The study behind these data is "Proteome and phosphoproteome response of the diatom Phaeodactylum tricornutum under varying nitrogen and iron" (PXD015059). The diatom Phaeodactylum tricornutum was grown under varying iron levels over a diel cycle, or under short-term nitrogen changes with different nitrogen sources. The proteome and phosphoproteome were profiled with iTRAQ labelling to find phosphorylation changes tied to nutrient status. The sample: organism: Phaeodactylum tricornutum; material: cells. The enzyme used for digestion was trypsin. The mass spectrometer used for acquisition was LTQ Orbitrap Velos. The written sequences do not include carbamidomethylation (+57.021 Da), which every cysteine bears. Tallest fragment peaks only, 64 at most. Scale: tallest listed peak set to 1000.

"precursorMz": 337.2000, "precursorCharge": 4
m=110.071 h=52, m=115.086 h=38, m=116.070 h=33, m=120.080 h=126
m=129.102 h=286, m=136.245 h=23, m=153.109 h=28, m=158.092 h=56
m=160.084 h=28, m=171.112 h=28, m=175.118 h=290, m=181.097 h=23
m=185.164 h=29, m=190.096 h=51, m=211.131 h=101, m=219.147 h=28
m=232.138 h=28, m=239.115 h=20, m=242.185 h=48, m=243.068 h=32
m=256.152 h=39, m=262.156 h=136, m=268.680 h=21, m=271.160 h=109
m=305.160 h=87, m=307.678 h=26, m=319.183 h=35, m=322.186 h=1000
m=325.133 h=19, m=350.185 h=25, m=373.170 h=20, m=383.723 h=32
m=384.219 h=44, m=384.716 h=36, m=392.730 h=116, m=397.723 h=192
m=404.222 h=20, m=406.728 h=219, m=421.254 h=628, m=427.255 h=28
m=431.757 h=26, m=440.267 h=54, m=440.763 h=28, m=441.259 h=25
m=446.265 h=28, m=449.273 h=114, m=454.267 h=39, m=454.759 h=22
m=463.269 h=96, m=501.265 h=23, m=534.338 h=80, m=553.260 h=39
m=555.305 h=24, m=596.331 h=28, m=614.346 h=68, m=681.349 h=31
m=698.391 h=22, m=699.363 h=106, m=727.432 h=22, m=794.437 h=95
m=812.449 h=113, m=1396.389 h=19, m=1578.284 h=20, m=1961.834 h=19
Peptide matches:
* LKEKDPTLVFR, high, 98%
Elemental formula: C62H104N16O17; Monoisotopic mass: 1344.7765 Da; Matched intensity: 63%; Stretches of unproven order: L1-K2, E3-D5, P6-T7
Assigned peaks:
m=110.071 h=52 [unassigned], m=115.086 h=38 [unassigned], m=116.070 h=33 [unassigned], m=120.080 h=126 [imm(F)]
m=129.102 h=286 [unassigned], m=136.245 h=23 [unassigned], m=153.109 h=28 [unassigned], m=158.092 h=56 [y1-NH3]
m=160.084 h=28 [unassigned], m=171.112 h=28 [unassigned], m=175.118 h=290 [y1], m=181.097 h=23 [unassigned]
m=185.164 h=29 [unassigned], m=190.096 h=51 [unassigned], m=211.131 h=101 [y3(2+)], m=219.147 h=28 [unassigned]
m=232.138 h=28 [unassigned], m=239.115 h=20 [unassigned], m=242.185 h=48 [b2], m=243.068 h=32 [unassigned]
m=256.152 h=39 [unassigned], m=262.156 h=136 [unassigned], m=268.680 h=21 [unassigned], m=271.160 h=109 [unassigned]
m=305.160 h=87 [y2-NH3], m=307.678 h=26 [b5(2+)], m=319.183 h=35 [unassigned], m=322.186 h=1000 [y2]
m=325.133 h=19 [unassigned], m=350.185 h=25 [unassigned], m=373.170 h=20 [int(EKD)], m=383.723 h=32 [unassigned]
m=384.219 h=44 [unassigned], m=384.716 h=36 [unassigned], m=392.730 h=116 [unassigned], m=397.723 h=192 [b7-H2O(2+)]
m=404.222 h=20 [unassigned], m=406.728 h=219 [b7(2+)], m=421.254 h=628 [y3], m=427.255 h=28 [unassigned]
m=431.757 h=26 [unassigned], m=440.267 h=54 [unassigned], m=440.763 h=28 [unassigned], m=441.259 h=25 [unassigned]
m=446.265 h=28 [unassigned], m=449.273 h=114 [unassigned], m=454.267 h=39 [b8-H2O(2+)], m=454.759 h=22 [b8-NH3(2+)]
m=463.269 h=96 [b8(2+)], m=501.265 h=23 [int(KEKD)], m=534.338 h=80 [y4], m=553.260 h=39 [unassigned]
m=555.305 h=24 [unassigned], m=596.331 h=28 [unassigned], m=614.346 h=68 [b5], m=681.349 h=31 [unassigned]
m=698.391 h=22 [unassigned], m=699.363 h=106 [unassigned], m=727.432 h=22 [unassigned], m=794.437 h=95 [b7-H2O]
m=812.449 h=113 [b7], m=1396.389 h=19 [unassigned], m=1578.284 h=20 [unassigned], m=1961.834 h=19 [unassigned]